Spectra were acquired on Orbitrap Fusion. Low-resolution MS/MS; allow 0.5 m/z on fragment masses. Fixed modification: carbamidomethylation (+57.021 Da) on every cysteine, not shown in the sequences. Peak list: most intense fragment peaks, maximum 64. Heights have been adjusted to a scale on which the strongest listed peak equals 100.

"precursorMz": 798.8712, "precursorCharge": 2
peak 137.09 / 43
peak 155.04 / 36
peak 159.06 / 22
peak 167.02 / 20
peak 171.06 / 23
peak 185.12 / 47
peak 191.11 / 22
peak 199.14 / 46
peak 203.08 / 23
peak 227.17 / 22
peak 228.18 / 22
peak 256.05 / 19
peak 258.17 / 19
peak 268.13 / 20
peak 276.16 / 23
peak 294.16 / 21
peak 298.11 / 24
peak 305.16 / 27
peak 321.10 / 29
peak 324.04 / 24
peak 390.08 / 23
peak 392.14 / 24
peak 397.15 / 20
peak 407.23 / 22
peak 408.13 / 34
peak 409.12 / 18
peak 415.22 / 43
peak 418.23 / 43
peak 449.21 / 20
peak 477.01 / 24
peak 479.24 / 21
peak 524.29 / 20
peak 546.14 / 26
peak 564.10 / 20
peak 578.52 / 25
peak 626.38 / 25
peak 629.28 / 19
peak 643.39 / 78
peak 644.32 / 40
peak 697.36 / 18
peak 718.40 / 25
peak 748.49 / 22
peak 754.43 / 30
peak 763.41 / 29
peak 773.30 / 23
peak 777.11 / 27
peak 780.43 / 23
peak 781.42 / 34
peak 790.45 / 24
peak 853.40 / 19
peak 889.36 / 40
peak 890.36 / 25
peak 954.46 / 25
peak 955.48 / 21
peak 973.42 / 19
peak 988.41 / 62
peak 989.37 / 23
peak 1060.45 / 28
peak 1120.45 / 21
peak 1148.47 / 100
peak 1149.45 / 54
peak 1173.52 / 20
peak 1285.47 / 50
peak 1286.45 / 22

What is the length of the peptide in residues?
Residues: 13.

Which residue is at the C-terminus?
Arginine, R.

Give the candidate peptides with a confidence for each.
TPLHCVMEVDTER(+10)
Confidence: very strong

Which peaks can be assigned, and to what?
y9 (1148.47), y10++ (643.39), y8 (988.41), y9 isotope (1149.45), y10 (1285.47), y1 (185.12), b2 (199.14), y3 (415.22), y7 (889.36), y7 isotope (890.36), a2 (171.06), y8 isotope (989.37), y10 isotope (1286.45), y12++ (748.49), b3-H2O (294.16), y1-H2O (167.02), b4 (449.21), y3-H2O (397.15), y5 (629.28)